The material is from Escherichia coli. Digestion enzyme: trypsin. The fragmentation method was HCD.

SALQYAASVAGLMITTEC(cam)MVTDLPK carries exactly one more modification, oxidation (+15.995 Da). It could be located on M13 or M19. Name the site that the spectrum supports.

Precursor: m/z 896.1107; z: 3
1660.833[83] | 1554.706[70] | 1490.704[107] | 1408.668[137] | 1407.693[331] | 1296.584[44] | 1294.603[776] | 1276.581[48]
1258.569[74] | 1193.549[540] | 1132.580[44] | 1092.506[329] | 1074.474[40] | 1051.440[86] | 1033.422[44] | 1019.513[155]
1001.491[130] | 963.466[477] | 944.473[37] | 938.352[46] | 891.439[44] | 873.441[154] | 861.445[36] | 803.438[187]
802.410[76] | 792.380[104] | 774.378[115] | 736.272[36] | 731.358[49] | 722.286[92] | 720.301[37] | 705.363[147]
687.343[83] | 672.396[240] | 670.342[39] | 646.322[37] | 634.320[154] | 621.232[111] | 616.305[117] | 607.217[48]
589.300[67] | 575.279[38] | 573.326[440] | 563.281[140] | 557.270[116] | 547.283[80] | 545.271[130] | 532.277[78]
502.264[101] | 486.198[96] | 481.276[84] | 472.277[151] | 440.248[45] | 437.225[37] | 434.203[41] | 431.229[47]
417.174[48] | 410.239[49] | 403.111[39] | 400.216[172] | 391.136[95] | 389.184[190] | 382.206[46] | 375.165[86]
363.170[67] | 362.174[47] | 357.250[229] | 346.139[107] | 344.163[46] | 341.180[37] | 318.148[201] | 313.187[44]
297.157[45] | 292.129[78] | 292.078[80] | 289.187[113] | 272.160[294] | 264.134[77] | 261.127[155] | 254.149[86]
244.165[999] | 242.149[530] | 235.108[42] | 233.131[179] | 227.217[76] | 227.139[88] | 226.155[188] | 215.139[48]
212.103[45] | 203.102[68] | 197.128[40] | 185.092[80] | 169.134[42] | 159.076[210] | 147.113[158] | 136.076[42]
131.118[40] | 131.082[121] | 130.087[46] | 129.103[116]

What is seen for y8 at 963.466, y10 at 1193.549 and y11 at 1294.603 fits M13 and does not fit M19. Answer: M13 (SALQYAASVAGLM(ox)ITTEC(cam)MVTDLPK).

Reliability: 0.99
Peak annotations: y1-H2O at 129.103 | y1-NH3 at 130.087 | a2 at 131.082 | immonium Y at 136.076 | y1 at 147.113 | b2 at 159.076 | int TT-H2O at 185.092 | int IT-H2O at 197.128 | int TT at 203.102 | int IT at 215.139 | y2-H2O at 226.155 | y2-NH3 at 227.139 | int LM(ox)-CO at 233.131 | int YA at 235.108 | int LQ at 242.149 | y2 at 244.165 | b3-H2O at 254.149 | int LM(ox) at 261.127 | int QY-CO at 264.134 | b3 at 272.160 | int C(cam)M at 292.078 | int QY at 292.129 | int ALQ at 313.187 | int GLM(ox) at 318.148 | int M(ox)IT-H2O at 344.163 | y3 at 357.250 | int M(ox)IT at 362.174 | b4-H2O at 382.206 | int AGLM(ox) at 389.184 | b4 at 400.216 | int GLM(ox)I at 431.229 | int QYAA at 434.203 | y4 at 472.277 | b5-H2O at 545.271 | b5 at 563.281 | y5 at 573.326 | b6-H2O at 616.305 | b6 at 634.320 | y6 at 672.396 | b7-H2O at 687.343 | b7 at 705.363 | b8-H2O at 774.378 | b8 at 792.380 | y7 at 803.438 | b9-H2O at 873.441 | b10-H2O at 944.473 | y8 at 963.466 | b11-H2O at 1001.491 | b11 at 1019.513 | y9 at 1092.506 | y10 at 1193.549 | y11-H2O at 1276.581 | y11 at 1294.603 | y12 at 1407.693 | y13 at 1554.706 | y15-CH4SO at 1660.833